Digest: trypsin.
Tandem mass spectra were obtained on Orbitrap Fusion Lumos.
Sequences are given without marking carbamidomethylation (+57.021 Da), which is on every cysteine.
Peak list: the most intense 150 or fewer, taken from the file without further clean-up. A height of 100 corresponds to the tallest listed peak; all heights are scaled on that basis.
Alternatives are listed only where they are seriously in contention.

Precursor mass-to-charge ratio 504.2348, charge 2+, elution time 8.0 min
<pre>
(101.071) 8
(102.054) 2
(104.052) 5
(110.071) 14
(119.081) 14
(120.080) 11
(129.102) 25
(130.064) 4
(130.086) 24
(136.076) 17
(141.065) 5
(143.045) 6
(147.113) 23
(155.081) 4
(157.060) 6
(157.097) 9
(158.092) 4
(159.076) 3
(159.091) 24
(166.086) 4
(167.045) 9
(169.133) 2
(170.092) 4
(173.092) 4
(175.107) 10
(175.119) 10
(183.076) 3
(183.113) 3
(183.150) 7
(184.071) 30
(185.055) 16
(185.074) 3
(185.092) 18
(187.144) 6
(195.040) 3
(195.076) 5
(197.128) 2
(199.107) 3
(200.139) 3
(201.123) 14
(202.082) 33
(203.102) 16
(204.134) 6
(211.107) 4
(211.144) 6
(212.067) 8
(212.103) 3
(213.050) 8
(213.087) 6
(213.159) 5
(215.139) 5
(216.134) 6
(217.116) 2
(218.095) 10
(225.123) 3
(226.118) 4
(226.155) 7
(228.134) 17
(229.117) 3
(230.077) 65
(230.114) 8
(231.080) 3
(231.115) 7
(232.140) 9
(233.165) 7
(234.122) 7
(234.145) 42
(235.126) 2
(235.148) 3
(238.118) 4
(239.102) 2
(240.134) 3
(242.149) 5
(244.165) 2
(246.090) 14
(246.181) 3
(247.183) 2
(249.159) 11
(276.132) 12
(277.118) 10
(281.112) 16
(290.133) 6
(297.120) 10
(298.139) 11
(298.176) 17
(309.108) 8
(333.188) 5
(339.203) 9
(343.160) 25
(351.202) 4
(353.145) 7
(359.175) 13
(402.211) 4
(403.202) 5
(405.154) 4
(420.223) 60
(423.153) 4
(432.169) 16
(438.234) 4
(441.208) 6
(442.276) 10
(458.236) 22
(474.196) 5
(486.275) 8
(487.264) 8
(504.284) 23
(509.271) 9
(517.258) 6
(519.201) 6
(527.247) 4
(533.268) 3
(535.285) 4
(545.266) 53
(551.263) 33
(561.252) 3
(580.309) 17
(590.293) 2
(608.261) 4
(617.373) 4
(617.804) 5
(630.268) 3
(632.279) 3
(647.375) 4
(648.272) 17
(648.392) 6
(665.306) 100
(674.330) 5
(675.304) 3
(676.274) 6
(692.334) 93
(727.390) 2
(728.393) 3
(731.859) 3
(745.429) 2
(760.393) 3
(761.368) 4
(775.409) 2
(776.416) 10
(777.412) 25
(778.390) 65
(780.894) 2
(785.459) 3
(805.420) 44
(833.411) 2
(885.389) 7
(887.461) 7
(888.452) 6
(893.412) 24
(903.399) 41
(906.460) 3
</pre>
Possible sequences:
  NDINMWSK 0.99
Calculated mass: 1006.4542 Da
Error: +0.8 ppm
Matched intensity: 37%
Bonds covered: 7 of 7
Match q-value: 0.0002
Observed mass: 1006.455 Da
Stretches of unproven order: none
Fragment matches: 147.11 y1, 234.15 y2, 420.22 y3, 551.26 y4, 276.13 y4 2+, 665.31 y5, 778.39 y6, 893.41 y7, 230.08 b2, 343.16 b3, 129.10 y1-H2O, 130.09 y1-NH3, 216.13 y2-H2O, 217.12 y2-NH3, 402.21 y3-H2O, 761.37 y6-NH3, 212.07 b2-H2O, 213.05 b2-NH3, 202.08 a2, 359.18 int INM, 432.17 int NMW, 519.20 int NMWS, 104.05 immonium M, 159.09 immonium W, 231.08 b2 isotope, 235.15 y2 isotope